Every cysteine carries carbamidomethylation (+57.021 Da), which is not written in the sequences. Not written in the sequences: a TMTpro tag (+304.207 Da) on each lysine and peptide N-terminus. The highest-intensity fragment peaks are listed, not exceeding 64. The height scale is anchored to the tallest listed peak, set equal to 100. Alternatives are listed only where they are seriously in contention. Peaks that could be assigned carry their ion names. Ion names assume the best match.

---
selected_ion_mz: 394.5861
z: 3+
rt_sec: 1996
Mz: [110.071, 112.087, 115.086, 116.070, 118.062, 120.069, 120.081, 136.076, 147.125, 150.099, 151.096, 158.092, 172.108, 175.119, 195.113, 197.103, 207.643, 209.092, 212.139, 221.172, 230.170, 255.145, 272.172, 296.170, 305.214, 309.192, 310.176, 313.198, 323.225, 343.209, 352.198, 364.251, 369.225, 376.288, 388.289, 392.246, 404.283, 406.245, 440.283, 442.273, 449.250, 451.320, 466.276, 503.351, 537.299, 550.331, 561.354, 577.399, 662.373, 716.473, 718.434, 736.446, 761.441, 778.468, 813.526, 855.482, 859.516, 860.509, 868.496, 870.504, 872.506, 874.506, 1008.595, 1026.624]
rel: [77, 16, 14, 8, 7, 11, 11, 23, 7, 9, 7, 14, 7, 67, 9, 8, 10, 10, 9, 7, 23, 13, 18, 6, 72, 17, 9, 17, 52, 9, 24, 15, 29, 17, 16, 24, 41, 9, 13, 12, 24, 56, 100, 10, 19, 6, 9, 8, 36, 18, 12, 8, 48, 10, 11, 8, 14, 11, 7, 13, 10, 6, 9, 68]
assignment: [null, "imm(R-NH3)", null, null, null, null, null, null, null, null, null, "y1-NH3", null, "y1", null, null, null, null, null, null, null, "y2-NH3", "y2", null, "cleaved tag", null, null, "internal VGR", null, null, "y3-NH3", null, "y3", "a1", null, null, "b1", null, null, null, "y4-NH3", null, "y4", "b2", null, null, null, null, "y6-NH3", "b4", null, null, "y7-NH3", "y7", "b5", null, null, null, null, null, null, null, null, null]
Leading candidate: VVGRPPPR
Match confidence: very high
Precursor mass error: -0.0 ppm | Explained intensity: 45% | Bonds covered: 6 of 7 | Species: Mus musculus | Measured neutral mass: 1180.736 Da

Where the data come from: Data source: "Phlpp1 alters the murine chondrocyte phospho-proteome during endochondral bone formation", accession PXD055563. Sample source (organism): Mus musculus. Recorded for this sample: material: chondrocytes; extract: total protein (unenriched); fraction: 05. The protease here was trypsin. The spectra were recorded on Orbitrap Fusion Lumos.